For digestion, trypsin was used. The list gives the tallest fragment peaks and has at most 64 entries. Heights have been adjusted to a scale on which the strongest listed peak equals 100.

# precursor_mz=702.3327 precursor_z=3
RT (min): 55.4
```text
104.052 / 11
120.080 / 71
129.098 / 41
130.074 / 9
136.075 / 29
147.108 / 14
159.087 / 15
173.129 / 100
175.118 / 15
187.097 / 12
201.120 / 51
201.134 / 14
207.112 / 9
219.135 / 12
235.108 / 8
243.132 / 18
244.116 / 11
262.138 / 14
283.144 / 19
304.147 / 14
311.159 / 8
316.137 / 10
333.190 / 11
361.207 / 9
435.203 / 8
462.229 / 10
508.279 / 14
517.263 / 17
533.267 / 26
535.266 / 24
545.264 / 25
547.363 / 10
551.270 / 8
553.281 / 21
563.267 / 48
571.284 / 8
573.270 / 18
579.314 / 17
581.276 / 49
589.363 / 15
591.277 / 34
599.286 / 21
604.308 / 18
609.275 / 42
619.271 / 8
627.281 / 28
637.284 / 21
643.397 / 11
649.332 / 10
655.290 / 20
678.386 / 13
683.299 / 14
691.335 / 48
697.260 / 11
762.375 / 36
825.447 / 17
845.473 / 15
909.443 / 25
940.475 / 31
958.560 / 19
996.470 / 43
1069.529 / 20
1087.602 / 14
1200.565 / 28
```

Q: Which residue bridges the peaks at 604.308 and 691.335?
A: A residue mass of 87.032, that of serine (S), matches the observed gap of 87.027.

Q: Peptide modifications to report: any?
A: None to report.

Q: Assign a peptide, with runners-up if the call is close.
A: FYDAELEQLSFASAAEASR (prob. 99%)

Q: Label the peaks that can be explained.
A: 120.080 (immonium F); 136.075 (immonium Y); 175.118 (y1); 283.144 (a2); 333.190 (y3); 462.229 (y4); 533.267 (y5); 604.308 (y6); 691.335 (y7); 762.375 (y8); 909.443 (y9); 996.470 (y10)

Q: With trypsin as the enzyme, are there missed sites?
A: None present.

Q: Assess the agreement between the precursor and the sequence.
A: The calculated m/z equals 702.3322; accordingly, the error equals +0.6 ppm.

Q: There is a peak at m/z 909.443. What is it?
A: At m/z 909.443: y9, corresponding to the last 9 residues (FASAAEASR), charge 1+.

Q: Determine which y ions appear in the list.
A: y1, y3, y4, y5, y6, y7, y8, y9 and y10.